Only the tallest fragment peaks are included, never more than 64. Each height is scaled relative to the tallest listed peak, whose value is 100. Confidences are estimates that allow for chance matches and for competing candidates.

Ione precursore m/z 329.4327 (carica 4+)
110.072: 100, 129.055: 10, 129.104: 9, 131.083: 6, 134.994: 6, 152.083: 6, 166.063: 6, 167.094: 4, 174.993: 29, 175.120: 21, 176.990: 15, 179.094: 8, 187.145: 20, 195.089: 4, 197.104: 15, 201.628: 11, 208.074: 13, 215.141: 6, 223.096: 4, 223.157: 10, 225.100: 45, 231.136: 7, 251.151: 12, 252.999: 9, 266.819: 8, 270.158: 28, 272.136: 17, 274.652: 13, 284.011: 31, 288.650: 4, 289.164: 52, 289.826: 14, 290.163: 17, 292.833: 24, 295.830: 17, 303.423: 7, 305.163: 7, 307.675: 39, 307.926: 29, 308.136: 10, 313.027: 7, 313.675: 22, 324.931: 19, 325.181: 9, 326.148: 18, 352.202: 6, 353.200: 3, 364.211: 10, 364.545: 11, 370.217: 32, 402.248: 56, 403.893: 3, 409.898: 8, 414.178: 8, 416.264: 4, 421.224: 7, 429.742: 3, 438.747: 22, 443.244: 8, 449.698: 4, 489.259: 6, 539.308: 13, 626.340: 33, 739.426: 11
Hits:
  SHTLHLSHLNR, probability 99%
Modifications: none
Monoisotopic mass: 1313.6953 Da
Protein match: Cell cycle and apoptosis regulator protein 2 (CCAR2, Q8N163)
Peak annotations: 175.120 -> y1 | 289.164 -> y2 | 402.248 -> y3 | 201.628 -> y3++ | 539.308 -> y4 | 270.158 -> y4++ | 626.340 -> y5 | 313.675 -> y5++ | 739.426 -> y6 | 370.217 -> y6++ | 438.747 -> y7++ | 292.833 -> y7+++ | 364.211 -> y9+++ | 409.898 -> y10+++ | 307.675 -> y10++++ | 225.100 -> b2 | 326.148 -> b3 | 288.650 -> b5++ | 305.163 -> b8+++ | 272.136 -> y2-NH3 | 429.742 -> y7-H2O++ | 308.136 -> b3-H2O | 421.224 -> b4-H2O | 197.104 -> a2 | 324.931 -> prec-H2O++++ | 325.181 -> prec-NH3++++ | 187.145 -> int. TL-CO | 215.141 -> int. TL | 223.157 -> int. LH-CO | 251.151 -> int. LH | 352.202 -> int. HTL | 489.259 -> int. HTLH | 110.072 -> imm. H | 307.926 -> y10++++ 13C | 364.545 -> y9+++ 13C

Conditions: The sample was taken from Homo sapiens. The method of fragmentation was HCD.